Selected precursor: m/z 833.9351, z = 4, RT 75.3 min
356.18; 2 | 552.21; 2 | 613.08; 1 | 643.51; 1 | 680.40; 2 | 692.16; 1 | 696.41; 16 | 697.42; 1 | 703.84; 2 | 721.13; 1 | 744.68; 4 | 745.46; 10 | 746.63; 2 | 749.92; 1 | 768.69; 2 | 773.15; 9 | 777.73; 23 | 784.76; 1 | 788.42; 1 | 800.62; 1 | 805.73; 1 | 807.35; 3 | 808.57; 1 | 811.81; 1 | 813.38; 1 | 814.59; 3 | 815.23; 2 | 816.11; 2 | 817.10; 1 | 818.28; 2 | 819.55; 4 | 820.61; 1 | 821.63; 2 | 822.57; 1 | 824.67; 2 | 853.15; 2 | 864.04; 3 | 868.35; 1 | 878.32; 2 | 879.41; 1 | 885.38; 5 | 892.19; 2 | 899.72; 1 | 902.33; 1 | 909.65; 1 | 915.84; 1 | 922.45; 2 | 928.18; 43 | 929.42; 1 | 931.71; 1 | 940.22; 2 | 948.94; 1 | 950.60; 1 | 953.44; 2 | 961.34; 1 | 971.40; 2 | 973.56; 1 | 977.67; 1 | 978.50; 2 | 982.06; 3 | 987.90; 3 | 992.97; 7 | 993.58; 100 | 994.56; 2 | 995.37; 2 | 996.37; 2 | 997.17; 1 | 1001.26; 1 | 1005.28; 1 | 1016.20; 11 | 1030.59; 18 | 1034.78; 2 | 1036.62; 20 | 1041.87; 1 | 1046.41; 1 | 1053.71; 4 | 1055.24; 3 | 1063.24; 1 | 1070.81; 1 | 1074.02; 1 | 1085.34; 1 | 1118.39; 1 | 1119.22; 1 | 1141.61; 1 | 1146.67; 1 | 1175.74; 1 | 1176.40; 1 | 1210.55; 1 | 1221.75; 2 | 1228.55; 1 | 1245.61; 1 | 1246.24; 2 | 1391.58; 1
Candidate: LIEPVPQDGFFNNLNHPDWGAVDDILIRK
Posterior probability: 45%
Lower-ranked matches: KLIEPVPQDGFFNNLNHPDWGAVDDILIR, probability 15%; something unlisted, probability 40%
Another sequence also explains some of the peaks.
Neutral mass: 3331.711 Da
Explained peaks for the leading candidate: b3 = 356.18; y21+++ = 814.59; y24+++ = 928.18; y8-H2O = 953.44; y26+++ = 993.58; y27-H2O+++ or y27-NH3+++ = 1030.59; y18-H2O++ or y27+++ = 1036.62

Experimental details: This one is from Magallana gigas. Digestion protease: trypsin. Peptide fragmentation: CID. Fragment m/z values are accurate only to about 0.5.